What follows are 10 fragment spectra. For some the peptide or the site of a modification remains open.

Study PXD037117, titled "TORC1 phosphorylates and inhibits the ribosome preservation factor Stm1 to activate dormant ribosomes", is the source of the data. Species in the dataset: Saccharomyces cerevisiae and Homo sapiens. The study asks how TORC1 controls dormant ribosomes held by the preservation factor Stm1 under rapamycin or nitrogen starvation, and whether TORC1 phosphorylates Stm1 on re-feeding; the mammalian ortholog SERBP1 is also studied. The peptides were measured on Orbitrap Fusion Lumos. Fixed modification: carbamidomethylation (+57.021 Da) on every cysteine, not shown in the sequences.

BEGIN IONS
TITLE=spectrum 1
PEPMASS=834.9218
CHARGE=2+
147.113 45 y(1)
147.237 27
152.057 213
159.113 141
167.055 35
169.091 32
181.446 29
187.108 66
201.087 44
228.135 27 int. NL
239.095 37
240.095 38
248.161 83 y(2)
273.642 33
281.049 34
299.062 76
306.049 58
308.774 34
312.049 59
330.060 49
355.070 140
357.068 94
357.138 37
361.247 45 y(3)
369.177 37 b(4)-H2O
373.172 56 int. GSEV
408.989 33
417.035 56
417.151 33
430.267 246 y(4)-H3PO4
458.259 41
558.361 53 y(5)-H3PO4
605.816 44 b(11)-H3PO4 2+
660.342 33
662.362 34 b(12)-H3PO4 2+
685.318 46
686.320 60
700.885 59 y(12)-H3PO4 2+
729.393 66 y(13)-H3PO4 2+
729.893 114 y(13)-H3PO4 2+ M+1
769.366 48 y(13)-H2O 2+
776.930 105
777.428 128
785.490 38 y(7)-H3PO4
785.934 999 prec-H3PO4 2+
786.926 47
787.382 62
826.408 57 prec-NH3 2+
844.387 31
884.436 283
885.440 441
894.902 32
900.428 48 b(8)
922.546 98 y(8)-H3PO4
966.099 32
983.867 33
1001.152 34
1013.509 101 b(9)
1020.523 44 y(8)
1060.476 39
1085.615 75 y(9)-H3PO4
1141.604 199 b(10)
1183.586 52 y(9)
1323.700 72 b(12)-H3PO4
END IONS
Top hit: IGSEVYHNLKS(ph)LTK
How sure: confident, 99%
Mods: phosphorylation on S11
Precursor error: +0.4 ppm
Share of listed intensity explained: 49%
Order not shown by the fragments: I1-V5, H7-N8

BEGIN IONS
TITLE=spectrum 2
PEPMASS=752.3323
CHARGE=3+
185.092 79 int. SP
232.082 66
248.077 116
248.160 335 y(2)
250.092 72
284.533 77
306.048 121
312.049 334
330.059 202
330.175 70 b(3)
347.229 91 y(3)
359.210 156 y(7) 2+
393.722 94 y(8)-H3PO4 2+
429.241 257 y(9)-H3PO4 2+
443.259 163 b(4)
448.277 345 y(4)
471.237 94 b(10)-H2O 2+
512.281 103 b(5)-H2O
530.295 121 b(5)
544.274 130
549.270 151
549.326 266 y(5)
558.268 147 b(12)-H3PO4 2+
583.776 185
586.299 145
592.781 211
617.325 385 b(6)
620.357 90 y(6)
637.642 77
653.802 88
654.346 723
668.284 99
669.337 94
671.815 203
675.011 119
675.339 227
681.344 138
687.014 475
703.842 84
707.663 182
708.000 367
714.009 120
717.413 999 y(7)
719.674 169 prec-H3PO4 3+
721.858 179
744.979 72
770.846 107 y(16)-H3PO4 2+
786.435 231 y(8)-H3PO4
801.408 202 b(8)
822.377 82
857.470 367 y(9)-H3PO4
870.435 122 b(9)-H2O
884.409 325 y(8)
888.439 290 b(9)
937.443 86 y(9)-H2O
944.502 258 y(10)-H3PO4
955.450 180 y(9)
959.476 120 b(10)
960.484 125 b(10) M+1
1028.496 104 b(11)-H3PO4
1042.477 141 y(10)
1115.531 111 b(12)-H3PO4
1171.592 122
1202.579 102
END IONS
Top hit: KSNLSSPSSAS(ph)SSAS(ph)PATTVTK
How sure: likely, 65%
Close rivals: KSNLSSPSSASS(ph)SAS(ph)PATTVTK - unlikely, 20%; KSNLSSPSS(ph)ASSSAS(ph)PATTVTK - unlikely, 10%
The site of the modification is ambiguous.

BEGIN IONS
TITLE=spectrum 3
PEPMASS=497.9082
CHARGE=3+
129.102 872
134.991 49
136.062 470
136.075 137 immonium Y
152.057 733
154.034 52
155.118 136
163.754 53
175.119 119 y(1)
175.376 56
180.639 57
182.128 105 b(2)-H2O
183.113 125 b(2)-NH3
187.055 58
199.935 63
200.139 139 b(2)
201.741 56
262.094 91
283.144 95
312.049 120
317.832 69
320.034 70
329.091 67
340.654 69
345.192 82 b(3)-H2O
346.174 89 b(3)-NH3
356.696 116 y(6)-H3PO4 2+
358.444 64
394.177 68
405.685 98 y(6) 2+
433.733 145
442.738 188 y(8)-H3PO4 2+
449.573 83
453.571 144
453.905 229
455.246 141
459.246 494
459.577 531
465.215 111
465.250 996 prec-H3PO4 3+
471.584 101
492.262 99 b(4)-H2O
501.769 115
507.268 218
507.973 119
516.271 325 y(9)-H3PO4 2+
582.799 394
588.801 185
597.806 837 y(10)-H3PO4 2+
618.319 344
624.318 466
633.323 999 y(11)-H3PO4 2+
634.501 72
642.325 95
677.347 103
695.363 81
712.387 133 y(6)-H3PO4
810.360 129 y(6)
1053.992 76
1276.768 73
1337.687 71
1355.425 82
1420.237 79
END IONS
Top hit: KAYFTAPSS(ph)QRR
How sure: possible, 60%
Close rivals: KAYFTAPS(ph)SQRR - unlikely, 35%
The site of the modification is ambiguous.

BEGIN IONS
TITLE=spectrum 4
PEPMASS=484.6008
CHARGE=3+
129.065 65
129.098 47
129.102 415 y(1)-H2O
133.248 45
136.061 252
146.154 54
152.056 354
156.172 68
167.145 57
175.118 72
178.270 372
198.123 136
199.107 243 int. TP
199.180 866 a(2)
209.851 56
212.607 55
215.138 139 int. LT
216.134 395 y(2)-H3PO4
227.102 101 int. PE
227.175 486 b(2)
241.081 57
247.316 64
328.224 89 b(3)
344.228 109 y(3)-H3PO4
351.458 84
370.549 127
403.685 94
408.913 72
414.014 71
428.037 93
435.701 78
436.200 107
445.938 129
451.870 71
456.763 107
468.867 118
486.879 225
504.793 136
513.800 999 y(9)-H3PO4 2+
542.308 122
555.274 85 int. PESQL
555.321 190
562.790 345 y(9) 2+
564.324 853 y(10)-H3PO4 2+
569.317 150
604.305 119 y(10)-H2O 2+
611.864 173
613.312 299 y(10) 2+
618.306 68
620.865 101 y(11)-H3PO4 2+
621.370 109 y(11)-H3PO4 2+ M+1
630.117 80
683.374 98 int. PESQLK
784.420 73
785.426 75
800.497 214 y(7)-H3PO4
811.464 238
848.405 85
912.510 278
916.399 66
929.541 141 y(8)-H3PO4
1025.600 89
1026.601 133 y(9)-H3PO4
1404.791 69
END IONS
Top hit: ILTPESQLKKS(ph)K
How sure: confident, 99%
Mods: phosphorylation on S11
Precursor error: +0.6 ppm
Share of listed intensity explained: 56%
Order not shown by the fragments: P4-K12

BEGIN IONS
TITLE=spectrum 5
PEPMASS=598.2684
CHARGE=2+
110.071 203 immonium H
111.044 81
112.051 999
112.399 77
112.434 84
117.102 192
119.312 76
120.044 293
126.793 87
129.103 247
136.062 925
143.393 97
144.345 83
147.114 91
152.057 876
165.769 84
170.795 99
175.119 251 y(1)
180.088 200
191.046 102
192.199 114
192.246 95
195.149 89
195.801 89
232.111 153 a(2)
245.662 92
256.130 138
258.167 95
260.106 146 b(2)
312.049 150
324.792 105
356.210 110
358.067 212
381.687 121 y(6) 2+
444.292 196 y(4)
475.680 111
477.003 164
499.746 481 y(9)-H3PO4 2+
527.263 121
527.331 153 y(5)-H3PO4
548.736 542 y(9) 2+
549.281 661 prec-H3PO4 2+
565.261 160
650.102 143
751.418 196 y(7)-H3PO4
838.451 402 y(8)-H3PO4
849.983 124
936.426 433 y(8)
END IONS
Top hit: VCSSHT(ph)GLVR
How sure: probable, 95%
Mods: phosphorylation on T6
Precursor error: +0.5 ppm
Share of listed intensity explained: 37%
Order not shown by the fragments: H5-T6, G7-V9

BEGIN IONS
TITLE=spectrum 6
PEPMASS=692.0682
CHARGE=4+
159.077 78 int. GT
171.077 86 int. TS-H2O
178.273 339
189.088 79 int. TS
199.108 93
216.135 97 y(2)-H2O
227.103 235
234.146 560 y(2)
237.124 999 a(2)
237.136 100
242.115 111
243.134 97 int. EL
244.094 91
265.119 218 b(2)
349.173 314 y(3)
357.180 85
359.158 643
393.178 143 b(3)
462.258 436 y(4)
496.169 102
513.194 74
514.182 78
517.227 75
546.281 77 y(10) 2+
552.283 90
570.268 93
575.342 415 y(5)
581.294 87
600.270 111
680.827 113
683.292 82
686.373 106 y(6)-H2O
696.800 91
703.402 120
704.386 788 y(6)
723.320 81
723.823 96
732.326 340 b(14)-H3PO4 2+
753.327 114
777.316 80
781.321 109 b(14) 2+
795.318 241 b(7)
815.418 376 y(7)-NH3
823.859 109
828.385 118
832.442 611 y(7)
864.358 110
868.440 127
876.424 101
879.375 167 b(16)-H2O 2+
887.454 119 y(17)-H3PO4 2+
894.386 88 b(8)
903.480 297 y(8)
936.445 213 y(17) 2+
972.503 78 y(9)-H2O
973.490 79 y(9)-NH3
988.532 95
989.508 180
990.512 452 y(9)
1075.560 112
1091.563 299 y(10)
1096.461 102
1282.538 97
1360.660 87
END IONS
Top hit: TYQGTEDVS(ph)DARSAITSAQELLDSK
How sure: possible, 55%
Close rivals: TYQGTEDVSDARS(ph)AITSAQELLDSK - possible, 40%
The site of the modification is ambiguous.

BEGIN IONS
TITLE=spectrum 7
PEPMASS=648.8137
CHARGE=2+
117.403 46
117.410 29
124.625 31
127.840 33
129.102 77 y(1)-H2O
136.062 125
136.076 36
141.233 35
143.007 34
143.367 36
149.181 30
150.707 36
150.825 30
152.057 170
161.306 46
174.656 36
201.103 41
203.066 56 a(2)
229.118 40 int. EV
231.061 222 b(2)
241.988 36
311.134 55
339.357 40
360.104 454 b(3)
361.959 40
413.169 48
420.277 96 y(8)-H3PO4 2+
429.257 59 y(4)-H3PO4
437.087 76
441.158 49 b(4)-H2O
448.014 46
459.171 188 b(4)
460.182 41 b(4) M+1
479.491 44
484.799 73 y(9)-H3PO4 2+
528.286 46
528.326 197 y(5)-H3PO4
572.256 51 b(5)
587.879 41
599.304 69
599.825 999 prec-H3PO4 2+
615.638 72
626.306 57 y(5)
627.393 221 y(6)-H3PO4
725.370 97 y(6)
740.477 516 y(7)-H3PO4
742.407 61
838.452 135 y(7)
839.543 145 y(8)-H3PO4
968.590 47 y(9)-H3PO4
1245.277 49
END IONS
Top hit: DDEVLVVRGS(ph)K
How sure: confident, 99%
Mods: phosphorylation on S10
Precursor error: +0.5 ppm
Share of listed intensity explained: 72%
Order not shown by the fragments: V7-K11

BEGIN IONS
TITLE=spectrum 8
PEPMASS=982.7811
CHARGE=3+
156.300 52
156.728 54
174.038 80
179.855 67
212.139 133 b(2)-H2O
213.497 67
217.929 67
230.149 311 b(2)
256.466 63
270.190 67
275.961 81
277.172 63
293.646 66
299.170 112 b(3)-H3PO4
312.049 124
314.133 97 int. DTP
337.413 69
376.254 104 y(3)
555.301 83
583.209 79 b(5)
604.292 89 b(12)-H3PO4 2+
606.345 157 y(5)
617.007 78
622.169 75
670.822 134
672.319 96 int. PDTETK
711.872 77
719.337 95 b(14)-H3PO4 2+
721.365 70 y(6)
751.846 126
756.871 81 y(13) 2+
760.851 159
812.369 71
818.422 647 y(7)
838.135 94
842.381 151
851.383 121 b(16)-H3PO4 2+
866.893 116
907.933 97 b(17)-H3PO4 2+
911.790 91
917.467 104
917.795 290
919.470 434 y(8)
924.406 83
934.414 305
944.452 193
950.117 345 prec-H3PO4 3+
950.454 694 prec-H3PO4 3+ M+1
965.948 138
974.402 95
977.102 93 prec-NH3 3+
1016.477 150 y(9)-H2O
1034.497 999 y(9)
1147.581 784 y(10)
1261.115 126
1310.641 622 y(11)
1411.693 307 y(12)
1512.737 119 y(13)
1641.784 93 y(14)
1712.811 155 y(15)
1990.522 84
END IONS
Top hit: TKS(ph)GES(ph)TGKVVAETTYIDTPDTETKK
How sure: possible, 60%
Close rivals: TKS(ph)GEST(ph)GKVVAETTYIDTPDTETKK - unlikely, 25%
The site of the modification is ambiguous.

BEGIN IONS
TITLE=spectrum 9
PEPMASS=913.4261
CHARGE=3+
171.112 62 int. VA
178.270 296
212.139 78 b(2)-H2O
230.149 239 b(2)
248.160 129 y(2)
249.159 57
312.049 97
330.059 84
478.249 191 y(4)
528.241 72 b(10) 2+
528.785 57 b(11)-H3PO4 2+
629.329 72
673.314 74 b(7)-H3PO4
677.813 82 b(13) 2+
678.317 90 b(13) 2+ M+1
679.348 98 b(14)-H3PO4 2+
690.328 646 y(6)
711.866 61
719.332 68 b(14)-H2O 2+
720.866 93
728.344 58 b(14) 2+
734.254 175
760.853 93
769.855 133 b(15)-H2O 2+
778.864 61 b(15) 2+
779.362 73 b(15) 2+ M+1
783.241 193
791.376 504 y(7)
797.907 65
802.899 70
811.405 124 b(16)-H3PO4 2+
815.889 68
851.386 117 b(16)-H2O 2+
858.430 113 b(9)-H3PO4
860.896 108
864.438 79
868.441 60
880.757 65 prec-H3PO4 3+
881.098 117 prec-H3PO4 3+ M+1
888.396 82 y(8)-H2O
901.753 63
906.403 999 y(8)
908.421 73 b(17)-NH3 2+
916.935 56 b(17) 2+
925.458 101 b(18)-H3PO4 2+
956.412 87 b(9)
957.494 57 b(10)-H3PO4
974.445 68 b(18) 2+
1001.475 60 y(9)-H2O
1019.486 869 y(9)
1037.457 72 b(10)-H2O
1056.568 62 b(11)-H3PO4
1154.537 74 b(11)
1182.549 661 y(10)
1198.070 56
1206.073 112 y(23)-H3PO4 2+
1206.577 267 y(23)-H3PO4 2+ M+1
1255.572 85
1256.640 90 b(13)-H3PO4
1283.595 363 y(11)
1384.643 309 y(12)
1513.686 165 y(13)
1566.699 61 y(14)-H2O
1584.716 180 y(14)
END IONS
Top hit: TKS(ph)GESTGKVVAETTYIDTPDTETK
How sure: possible, 55%
Close rivals: TKSGES(ph)TGKVVAETTYIDTPDTETK - unlikely, 30%; TKSGEST(ph)GKVVAETTYIDTPDTETK - unlikely, 10%
The site of the modification is ambiguous.

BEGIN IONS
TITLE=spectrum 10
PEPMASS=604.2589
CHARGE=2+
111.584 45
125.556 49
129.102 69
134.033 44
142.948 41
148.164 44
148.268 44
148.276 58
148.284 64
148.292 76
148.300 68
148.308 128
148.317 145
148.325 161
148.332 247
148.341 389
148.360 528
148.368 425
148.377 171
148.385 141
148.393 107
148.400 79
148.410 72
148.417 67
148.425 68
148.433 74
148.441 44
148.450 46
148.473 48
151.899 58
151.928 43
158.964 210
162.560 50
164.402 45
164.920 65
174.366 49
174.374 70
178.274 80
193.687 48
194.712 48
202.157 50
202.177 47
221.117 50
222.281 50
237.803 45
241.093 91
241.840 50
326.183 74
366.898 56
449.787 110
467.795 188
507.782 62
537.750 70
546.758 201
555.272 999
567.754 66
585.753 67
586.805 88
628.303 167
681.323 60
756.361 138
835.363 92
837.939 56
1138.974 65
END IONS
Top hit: no confident match